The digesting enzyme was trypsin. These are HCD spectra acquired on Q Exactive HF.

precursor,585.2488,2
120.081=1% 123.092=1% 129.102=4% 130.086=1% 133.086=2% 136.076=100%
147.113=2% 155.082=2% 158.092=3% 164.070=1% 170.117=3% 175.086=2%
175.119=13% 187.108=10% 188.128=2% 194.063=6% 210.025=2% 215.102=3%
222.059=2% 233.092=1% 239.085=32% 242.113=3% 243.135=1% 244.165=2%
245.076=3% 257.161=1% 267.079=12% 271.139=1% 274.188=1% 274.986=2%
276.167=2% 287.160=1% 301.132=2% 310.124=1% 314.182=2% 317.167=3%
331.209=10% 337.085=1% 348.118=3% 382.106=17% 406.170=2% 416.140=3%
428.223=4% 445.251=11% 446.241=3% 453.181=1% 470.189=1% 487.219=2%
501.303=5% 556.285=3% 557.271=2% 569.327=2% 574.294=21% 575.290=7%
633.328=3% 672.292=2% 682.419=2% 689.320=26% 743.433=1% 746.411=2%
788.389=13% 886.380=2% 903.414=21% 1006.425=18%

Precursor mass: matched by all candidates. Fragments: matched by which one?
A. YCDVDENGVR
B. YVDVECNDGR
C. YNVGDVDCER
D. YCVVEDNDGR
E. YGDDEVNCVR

Result: A, YCDVDENGVR.

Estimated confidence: near certain, 99%
Ion assignments:
* 136.076 = imm Y
* 158.092 = y1-NH3
* 175.119 = y1
* 187.108 = int. DV-CO
* 215.102 = int. DV
* 239.085 = a2
* 245.076 = int. DE
* 257.161 = y2-NH3
* 267.079 = b2
* 271.139 = int. NGV
* 274.188 = y2
* 314.182 = y3-NH3
* 331.209 = y3
* 382.106 = b3
* 416.140 = int. DENG
* 428.223 = y4-NH3
* 445.251 = y4
* 556.285 = y5-H2O
* 557.271 = y5-NH3
* 574.294 = y5
* 672.292 = y6-NH3
* 689.320 = y6
* 788.389 = y7
* 903.414 = y8
* 1006.425 = y9